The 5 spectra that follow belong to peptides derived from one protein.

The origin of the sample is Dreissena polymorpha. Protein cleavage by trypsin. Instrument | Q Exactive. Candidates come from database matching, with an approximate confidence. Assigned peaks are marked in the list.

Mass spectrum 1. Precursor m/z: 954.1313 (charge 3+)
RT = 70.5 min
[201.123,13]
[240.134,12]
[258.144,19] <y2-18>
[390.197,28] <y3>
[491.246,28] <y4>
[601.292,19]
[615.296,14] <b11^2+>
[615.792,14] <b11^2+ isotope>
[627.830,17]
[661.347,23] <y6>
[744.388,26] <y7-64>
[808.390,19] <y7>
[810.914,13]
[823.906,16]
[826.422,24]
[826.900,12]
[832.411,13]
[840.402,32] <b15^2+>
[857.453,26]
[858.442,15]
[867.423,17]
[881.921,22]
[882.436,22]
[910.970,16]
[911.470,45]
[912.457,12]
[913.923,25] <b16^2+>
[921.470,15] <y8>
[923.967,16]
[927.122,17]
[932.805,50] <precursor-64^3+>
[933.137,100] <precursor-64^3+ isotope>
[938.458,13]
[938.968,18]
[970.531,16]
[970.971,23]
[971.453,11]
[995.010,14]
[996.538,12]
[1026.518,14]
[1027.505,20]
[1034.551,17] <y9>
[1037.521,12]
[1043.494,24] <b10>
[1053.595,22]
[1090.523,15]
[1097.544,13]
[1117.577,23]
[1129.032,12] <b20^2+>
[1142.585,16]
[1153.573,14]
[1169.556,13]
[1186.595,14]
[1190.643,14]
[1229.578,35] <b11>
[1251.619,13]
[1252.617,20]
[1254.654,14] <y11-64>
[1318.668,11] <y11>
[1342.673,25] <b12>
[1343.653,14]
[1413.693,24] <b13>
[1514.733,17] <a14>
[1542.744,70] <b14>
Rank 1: IAGC[Carbamidomethyl]IARDEGWLAEHM[Oxidation]LIM[Oxidation]GLTNEK, probability 0.99

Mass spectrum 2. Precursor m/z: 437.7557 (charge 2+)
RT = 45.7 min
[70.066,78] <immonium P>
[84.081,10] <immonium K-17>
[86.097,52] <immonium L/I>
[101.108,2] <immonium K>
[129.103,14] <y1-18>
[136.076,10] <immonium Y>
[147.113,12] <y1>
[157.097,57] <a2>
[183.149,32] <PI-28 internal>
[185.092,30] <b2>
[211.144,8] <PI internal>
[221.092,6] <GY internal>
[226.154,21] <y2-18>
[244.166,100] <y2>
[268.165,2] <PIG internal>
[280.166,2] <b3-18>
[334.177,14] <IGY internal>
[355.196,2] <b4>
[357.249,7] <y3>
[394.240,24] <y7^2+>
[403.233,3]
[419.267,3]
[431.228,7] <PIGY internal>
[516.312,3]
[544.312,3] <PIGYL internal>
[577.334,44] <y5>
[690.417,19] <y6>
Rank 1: SPIGYLPK, probability 0.99

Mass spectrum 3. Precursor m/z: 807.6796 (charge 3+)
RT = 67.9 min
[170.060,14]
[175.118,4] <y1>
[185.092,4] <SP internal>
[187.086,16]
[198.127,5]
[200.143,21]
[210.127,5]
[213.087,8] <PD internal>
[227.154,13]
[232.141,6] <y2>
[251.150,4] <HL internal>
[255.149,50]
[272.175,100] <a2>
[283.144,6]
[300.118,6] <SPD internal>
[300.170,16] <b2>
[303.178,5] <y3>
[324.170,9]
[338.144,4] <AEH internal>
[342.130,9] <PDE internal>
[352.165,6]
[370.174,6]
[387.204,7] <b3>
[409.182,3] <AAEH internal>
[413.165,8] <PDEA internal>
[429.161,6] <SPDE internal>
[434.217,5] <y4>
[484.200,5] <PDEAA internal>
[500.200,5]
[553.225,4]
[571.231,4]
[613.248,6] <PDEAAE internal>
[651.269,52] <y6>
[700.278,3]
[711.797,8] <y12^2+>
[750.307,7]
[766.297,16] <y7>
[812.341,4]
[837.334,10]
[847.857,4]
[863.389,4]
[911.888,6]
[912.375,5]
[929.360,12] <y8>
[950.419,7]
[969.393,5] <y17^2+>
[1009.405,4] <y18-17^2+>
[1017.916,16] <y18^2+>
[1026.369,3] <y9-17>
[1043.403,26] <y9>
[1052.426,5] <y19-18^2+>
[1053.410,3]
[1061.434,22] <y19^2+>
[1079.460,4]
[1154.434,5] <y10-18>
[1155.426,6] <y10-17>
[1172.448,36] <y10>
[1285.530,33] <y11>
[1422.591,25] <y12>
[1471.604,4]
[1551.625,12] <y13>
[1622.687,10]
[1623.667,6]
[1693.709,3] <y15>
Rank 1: WISPDEAAEHLENYDGC[Carbamidomethyl]MAGR, probability 0.99

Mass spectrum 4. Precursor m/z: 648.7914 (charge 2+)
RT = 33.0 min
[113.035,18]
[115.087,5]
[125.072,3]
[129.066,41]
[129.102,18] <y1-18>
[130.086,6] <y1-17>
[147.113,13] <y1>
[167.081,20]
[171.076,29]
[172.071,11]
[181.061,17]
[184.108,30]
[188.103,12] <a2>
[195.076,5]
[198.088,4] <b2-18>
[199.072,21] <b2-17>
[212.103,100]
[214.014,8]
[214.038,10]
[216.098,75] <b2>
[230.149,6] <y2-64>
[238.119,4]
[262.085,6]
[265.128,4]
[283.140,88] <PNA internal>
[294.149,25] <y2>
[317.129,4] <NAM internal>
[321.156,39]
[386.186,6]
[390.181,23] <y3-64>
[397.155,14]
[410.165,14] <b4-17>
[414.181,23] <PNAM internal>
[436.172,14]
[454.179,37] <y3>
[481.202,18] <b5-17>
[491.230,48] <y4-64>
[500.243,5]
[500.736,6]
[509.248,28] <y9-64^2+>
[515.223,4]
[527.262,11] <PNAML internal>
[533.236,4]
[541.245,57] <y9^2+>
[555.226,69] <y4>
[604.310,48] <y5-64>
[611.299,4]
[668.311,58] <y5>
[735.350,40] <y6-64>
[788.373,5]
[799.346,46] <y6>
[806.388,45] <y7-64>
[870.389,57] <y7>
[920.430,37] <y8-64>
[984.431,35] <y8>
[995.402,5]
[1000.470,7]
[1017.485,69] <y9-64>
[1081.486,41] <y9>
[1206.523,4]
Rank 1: TNPNAMLTC[Carbamidomethyl]M[Oxidation]K, probability 0.99

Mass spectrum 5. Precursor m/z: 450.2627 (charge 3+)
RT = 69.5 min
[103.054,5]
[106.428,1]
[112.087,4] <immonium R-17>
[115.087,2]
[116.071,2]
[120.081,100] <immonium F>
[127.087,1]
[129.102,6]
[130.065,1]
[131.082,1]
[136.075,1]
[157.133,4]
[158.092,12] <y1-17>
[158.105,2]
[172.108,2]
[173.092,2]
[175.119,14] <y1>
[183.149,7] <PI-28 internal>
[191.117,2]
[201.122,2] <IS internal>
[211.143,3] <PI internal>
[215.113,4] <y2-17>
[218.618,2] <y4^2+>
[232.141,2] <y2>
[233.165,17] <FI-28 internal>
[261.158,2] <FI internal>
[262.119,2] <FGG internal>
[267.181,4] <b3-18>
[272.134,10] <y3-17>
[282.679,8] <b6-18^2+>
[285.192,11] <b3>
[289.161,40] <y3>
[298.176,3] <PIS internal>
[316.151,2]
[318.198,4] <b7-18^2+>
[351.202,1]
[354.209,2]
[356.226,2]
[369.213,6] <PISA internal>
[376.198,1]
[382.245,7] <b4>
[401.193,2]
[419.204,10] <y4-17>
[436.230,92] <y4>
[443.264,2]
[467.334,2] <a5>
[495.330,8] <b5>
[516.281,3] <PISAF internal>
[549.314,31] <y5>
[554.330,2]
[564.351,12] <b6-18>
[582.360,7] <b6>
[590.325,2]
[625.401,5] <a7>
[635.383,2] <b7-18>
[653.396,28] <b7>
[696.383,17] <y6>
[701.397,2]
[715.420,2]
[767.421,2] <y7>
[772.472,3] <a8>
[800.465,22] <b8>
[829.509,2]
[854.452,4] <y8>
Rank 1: KGVPISAFIFGGR, probability 0.99

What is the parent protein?
phosphoenolpyruvate carboxykinase (GTP) (DPMN_174514, A0A9D4E6I1).

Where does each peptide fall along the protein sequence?
WISPDEAAEHLENYDGCMAGR (135-155), IAGCIARDEGWLAEHMLIMGLTNEK (270-294), TNPNAMLTCMK (364-374), KGVPISAFIFGGR (445-457), SPIGYLPK (574-581).

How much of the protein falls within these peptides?
Of 650 residues, they cover 78 (12%).